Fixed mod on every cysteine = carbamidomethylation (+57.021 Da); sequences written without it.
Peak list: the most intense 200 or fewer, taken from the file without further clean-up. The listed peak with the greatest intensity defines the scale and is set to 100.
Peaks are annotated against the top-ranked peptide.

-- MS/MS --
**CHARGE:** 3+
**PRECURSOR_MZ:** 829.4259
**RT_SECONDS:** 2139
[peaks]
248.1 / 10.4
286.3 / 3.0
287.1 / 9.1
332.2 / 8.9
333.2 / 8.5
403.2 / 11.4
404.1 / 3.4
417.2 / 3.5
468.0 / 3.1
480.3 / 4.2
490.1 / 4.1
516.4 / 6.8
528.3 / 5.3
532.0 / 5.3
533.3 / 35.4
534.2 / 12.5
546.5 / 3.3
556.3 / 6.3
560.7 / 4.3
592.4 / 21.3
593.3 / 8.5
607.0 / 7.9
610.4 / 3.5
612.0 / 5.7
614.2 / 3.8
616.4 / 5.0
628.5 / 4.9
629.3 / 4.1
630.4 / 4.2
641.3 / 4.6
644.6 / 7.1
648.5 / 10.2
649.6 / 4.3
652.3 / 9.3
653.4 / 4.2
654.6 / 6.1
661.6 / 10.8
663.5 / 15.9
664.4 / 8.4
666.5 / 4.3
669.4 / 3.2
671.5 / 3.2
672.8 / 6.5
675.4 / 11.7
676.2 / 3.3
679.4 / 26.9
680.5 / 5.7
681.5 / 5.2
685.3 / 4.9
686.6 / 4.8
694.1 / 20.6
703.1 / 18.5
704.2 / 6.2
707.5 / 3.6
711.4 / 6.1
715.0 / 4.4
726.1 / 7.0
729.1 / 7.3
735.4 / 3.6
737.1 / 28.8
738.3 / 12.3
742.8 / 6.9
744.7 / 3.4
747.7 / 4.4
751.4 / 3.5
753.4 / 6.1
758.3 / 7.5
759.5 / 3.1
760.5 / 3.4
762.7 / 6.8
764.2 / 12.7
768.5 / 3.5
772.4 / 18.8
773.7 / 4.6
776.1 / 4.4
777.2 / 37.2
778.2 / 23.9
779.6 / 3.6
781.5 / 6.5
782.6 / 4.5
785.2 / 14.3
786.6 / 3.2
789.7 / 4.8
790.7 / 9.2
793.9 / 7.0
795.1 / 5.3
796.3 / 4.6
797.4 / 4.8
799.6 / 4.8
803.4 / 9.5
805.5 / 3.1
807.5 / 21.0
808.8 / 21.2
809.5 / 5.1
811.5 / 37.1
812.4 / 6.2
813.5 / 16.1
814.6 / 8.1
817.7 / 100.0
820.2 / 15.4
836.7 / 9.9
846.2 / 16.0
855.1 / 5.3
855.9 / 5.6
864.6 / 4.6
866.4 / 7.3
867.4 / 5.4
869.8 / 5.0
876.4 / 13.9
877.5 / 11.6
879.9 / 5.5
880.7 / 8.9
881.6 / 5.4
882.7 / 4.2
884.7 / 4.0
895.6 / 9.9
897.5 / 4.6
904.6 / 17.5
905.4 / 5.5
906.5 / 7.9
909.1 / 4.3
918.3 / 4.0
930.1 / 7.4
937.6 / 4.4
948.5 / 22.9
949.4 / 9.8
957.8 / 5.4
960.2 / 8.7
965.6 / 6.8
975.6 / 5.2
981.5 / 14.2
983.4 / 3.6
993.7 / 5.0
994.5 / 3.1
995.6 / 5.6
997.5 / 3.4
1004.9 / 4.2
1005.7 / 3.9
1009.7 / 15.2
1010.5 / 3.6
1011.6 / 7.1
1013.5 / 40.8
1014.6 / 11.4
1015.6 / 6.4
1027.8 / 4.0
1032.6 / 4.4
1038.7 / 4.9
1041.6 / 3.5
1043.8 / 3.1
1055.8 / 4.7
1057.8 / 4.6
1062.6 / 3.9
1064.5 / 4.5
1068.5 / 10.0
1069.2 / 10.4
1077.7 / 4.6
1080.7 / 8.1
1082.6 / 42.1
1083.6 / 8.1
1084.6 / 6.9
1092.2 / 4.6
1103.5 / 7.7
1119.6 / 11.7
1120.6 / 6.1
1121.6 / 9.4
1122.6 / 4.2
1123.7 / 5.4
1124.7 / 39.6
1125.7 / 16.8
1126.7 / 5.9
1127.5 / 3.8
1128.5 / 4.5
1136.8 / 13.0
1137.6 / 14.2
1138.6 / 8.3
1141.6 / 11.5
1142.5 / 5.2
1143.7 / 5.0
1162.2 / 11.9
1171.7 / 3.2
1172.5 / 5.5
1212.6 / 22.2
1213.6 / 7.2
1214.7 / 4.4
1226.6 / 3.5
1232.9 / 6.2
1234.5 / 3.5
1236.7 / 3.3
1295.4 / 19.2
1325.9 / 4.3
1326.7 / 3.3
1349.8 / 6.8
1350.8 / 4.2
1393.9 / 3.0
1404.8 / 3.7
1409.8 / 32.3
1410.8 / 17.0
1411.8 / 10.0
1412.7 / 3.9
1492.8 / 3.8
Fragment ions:
m/z 592.4: y6
m/z 679.4: y7
m/z 1080.7: y12
m/z 1137.6: y13
m/z 1404.8: y16
m/z 703.1: y16²⁺
m/z 480.3: b5
m/z 652.3: b7
m/z 866.4: b9
m/z 981.5: b10
m/z 1082.6: b11
m/z 1236.7: b13
m/z 1349.8: b14
m/z 675.4: b14²⁺
m/z 904.6: b20²⁺
m/z 948.5: b21²⁺
m/z 533.3: b6-H2O
m/z 817.7: b18-H2O²⁺
m/z 846.2: b19-H2O²⁺
m/z 895.6: b20-H2O²⁺
m/z 1068.5: y23²⁺ or b24-H2O²⁺
m/z 534.2: b6-H2O+i
m/z 593.3: y6+i
m/z 653.4: b7+i
m/z 680.5: y7+i
m/z 1083.6: b11+i
m/z 1138.6: y13+i
m/z 1350.8: b14+i
Putative peptide: VPPGEATTLDTPGIGSGTGVSGTTSVK
Probability correct: 99%
Mass error: +0.4 ppm
Cleavages seen: 10 of 26
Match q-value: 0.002
From protein: Uncharacterized protein (Tb05.30F7.370, Q57VF6)
Protein positions: 361-387
Order taken from the database: V1-E5, A6-T7, T8-L9, P12-G13, S16-V20, G22-K27

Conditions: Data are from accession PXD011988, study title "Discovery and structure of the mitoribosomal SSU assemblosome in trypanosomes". The biological material was derived from Trypanosoma brucei brucei TREU927. Conditions of this sample: strain: TREU927; material: affinity-purified mitoribosomal small subunit assembly intermediate. The proteins underwent trypsin digestion. Tandem mass spectra were obtained on LTQ Orbitrap Elite. Low-resolution MS/MS; allow 0.5 m/z on fragment masses.